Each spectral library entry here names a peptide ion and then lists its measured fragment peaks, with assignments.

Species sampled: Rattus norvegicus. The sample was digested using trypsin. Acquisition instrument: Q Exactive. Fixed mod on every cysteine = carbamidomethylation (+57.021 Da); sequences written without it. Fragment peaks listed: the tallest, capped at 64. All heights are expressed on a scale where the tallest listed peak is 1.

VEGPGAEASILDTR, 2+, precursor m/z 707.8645
'120.0804' '0.176'
'127.0867' '0.161' <int(GP-CO)>
'129.1029' '0.200'
'136.0753' '0.659'
'141.1016' '0.158'
'155.0812' '0.248' <int(GP)>
'157.1333' '0.188'
'169.0968' '0.130'
'175.1185' '0.321' <y1>
'183.1491' '0.133'
'185.1291' '0.231'
'199.1804' '0.265'
'201.1227' '0.410' <a2>
'212.1031' '0.191' <int(GPG)>
'226.1192' '0.169' <int(PGA)>
'229.1181' '0.250' <b2>
'235.1454' '0.646'
'254.1504' '0.349' <int(ASI-H2O)>
'255.1443' '0.264'
'263.1378' '0.271'
'272.1591' '0.148' <int(ASI)>
'276.1648' '1.000' <y2>
'323.1362' '0.170'
'354.1790' '0.138'
'391.1987' '0.117' <y3>
'394.1703' '0.155'
'447.1639' '0.205'
'565.2997' '0.158' <y11(2+)>
'704.3915' '0.355' <y6>
'715.3550' '0.208'
'775.4333' '0.619' <y7>
'886.3925' '0.335'
'904.4687' '0.521' <y8>
'975.5179' '0.216' <y9>
'1022.4154' '0.205'
'1023.4322' '0.297'
'1032.5374' '0.327' <y10>
'1186.5986' '0.200' <y12>
'1187.6215' '0.216'
'1188.5282' '0.178'
Probability correct: 99%

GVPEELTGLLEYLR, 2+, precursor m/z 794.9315
'120.0800' '0.219'
'123.0411' '0.159'
'123.0799' '0.201'
'129.1024' '0.394' <a2>
'130.0862' '0.068'
'136.0747' '0.171' <imm. Y>
'137.0574' '0.067'
'169.1333' '0.067' <int(VP-CO)>
'175.1182' '0.348' <y1>
'187.1427' '0.340' <int(LT-CO)>
'197.0791' '0.079'
'197.1290' '0.065' <int(VP)>
'199.1079' '0.458' <int(PE-CO)>
'201.1248' '0.090'
'210.0805' '0.073'
'213.1587' '0.067'
'215.1388' '0.198' <int(LT)>
'227.1026' '0.788' <int(PE)>
'356.1446' '0.738' <int(PEE)>
'451.2720' '0.141' <y3>
'469.2251' '0.223' <int(PEEL)>
'470.2392' '0.059'
'552.2695' '0.081'
'580.3080' '0.178' <y4>
'693.3998' '0.218' <y5>
'716.8799' '0.216' <y12(2+)>
'863.4918' '0.677' <y7>
'964.5427' '1.000' <y8>
'1077.6244' '0.338' <y9>
'1206.6680' '0.436' <y10>
'1207.6521' '0.249'
'1335.7184' '0.260' <y11>
'1336.6780' '0.131'
'1432.7625' '0.185' <y12>
'1433.7920' '0.138'
Probability correct: 99%

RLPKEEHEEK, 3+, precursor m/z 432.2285
'129.1024' '1.000' <y1-H2O>
'130.0863' '0.427' <y1-NH3>
'136.0748' '0.191'
'147.1128' '0.432' <y1>
'157.1086' '0.087'
'175.1180' '0.096' <b3-H2O(2+)>
'201.1221' '0.084'
'208.9524' '0.183'
'210.9496' '0.200'
'221.1037' '0.059'
'225.0990' '0.121'
'225.1700' '0.067'
'226.1523' '0.086'
'240.1350' '0.072'
'242.1968' '0.099' <a2>
'249.0983' '0.091' <int(EH-H2O)>
'258.1434' '0.144' <y2-H2O>
'267.1091' '0.177' <int(EH)>
'270.1927' '0.385' <b2>
'276.1547' '0.053' <y2>
'310.1748' '0.055'
'312.6932' '0.048' <b5(2+)>
'378.1409' '0.100' <int(EEH-H2O)>
'384.2696' '0.138'
'387.1906' '0.104' <y3-H2O>
'396.1544' '0.107' <int(EEH)>
'445.7474' '0.089' <b7(2+)>
'495.3388' '0.129' <b4>
'510.2686' '0.103' <b8(2+)>
'535.2269' '0.068'
'539.2554' '0.054'
'542.2634' '0.111' <y4>
'553.2433' '0.050'
'574.7906' '0.057' <b9(2+)>
'575.2878' '0.069' <b9(2+) 13C>
'638.3140' '0.081'
'671.3021' '0.075' <y5>
'725.3414' '0.153'
'800.3536' '0.066' <y6>
Probability correct: 99%

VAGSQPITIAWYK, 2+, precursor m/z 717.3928
'120.0804' '0.260'
'129.1027' '0.225' <y1-H2O>
'136.0752' '0.286' <imm. Y>
'143.1184' '0.372' <a2>
'147.1131' '0.244' <y1>
'159.0908' '0.207' <imm. W>
'171.1124' '0.580' <b2>
'175.1185' '0.321'
'183.1497' '0.170'
'198.0864' '0.185' <int(SQ-H2O)>
'199.1802' '0.202'
'200.1382' '0.315' <a3>
'201.1228' '0.211'
'216.0975' '0.257' <int(SQ)>
'227.1743' '0.205'
'228.1326' '0.443' <b3>
'229.1197' '0.159'
'249.0990' '0.235'
'294.1804' '0.182'
'297.1571' '0.281' <b4-H2O>
'310.1772' '0.232' <y2>
'315.1683' '0.134' <b4>
'326.1481' '0.199'
'332.1949' '0.218'
'496.2543' '0.235' <y3>
'496.3225' '0.166'
'567.2950' '0.391' <y4>
'586.2968' '0.444'
'680.3764' '0.143' <y5>
'699.3842' '0.291'
'761.4302' '0.439'
'781.4297' '0.318' <y6>
'801.3872' '0.155'
'812.4565' '0.275'
'827.4219' '0.597'
'886.4703' '0.263'
'985.5484' '0.187'
'991.5561' '1.000' <y8>
'1050.5164' '0.191'
'1103.5879' '0.143'
'1104.5515' '0.134'
'1205.6201' '0.150'
'1206.6163' '0.167'
Probability correct: 99%